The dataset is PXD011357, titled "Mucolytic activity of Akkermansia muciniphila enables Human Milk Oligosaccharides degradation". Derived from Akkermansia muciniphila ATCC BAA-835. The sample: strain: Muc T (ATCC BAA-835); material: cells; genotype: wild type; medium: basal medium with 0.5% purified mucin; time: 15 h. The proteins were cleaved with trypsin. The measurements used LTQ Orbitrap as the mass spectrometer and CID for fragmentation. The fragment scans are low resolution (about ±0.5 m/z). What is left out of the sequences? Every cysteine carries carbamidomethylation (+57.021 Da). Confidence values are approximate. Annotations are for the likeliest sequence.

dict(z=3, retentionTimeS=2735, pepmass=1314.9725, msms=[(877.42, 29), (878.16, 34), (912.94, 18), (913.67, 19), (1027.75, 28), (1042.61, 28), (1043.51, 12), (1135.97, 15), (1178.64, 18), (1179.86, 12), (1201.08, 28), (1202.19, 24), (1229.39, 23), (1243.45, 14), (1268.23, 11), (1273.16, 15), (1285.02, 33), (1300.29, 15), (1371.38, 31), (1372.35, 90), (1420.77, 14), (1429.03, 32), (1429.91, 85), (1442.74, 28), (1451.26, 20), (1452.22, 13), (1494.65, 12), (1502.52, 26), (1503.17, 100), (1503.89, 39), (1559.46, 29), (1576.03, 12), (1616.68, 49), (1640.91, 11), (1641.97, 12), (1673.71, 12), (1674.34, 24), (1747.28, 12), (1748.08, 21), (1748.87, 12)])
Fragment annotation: 1503.17 -> y28++, 1616.68 -> y30++, 1429.03 -> y27++, 1371.38 -> y26++, 877.42 -> y16++, 1042.61 -> y10, 1027.75 -> y19++, 1229.39 -> y23++, 1451.26 -> b26++, 1178.64 -> y22++, 912.94 -> y17++, 1300.29 -> y12, 1243.45 -> y34+++, 1673.71 -> y31++, 1043.51 -> y10 M+1, 1747.28 -> y32++
Assignment: TNSFFDNLFDTPSTSSQTQAPVEKEEPAVLSQQSGR - 90%
Modifications: none
Molecular formula: C169H260N46O63
Calculated mass: 3941.8555 Da
Mass error: +10.2 ppm
Bonds covered: 14 of 35
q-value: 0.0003
Protein: DNA polymerase III subunit gamma/tau (dnaX, B2URG8)
Residues: 543-578
Order not fixed by the main ion series: T1-N2, S3-F4, N7-L8, T11-S13, S15-Q17, T18-Q19, P21-K24, P27-R36